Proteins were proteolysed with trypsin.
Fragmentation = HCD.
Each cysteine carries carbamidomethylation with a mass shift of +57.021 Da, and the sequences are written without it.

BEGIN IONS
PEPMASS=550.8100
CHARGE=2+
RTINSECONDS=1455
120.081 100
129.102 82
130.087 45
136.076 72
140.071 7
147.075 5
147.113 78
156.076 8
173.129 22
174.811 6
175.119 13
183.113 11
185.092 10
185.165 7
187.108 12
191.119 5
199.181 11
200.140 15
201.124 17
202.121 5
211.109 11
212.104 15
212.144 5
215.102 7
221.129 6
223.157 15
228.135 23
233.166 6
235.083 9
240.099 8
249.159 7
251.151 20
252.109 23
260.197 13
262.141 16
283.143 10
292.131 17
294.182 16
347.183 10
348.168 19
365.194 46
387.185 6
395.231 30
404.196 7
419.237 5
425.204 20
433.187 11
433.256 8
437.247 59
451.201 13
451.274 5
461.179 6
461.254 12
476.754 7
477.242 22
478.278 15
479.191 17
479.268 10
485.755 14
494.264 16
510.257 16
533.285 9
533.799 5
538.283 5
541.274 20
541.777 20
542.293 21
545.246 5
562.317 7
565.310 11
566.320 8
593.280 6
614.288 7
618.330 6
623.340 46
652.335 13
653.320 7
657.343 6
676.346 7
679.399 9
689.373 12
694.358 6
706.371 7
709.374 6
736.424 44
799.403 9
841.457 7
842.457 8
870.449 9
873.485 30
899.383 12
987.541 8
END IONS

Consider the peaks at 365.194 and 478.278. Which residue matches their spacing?
The residue mass of leucine or isoleucine (L/I) is 113.084, which matches the gap of 113.084.

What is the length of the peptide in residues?
9 amino acid residues.

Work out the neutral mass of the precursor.
In daltons, 1099.605, from (m/z − 1.00728) × 2.

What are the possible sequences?
INHIIDTFK [0.99]

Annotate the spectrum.
y1+ (147.113); y2+ (294.182); y3+ (395.231); y4+ (510.257); y5+ (623.340); y6+ (736.424); y7+ (873.485); y7++ (437.247); y8++ (494.264); b2+ (228.135); b3+ (365.194); b4+ (478.278); y1-H2O+ (129.102); y1-NH3+ (130.087); y8-NH3++ (485.755); b2-NH3+ (211.109); b3-H2O+ (347.183); b3-NH3+ (348.168); b4-NH3+ (461.254); a2+ (200.140); precursor-NH3++ (542.293); internal HI-CO (223.157); internal HI (251.151); internal NH (252.109); imm(F) (120.081)